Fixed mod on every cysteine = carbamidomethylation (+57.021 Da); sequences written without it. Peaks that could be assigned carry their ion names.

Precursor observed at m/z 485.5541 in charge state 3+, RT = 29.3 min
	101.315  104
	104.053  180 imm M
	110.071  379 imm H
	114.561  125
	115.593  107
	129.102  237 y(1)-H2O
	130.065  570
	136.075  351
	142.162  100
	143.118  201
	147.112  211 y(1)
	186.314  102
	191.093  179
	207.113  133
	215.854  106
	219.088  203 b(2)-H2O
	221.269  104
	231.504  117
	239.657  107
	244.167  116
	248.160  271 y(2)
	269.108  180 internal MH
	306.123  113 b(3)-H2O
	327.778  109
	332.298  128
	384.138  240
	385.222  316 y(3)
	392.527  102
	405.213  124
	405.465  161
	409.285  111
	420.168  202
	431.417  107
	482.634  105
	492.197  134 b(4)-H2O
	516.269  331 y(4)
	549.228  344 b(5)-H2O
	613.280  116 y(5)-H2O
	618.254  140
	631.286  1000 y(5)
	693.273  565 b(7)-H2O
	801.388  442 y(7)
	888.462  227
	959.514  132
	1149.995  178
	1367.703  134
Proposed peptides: {"[Acetyl]-HGSWGSGLDMHTK": 0.99}
Monoisotopic mass: 1453.6408 Da | Matched intensity: 52% | Cleavages seen: 6 of 12 | Measured neutral mass: 1453.640 Da | Order not fixed by the main ion series: H1-S6, G7-L8

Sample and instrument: Sample origin: Homo sapiens. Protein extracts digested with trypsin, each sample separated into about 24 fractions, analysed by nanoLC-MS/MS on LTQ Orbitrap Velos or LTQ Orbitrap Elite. The protease here was trypsin. Frag. method: HCD.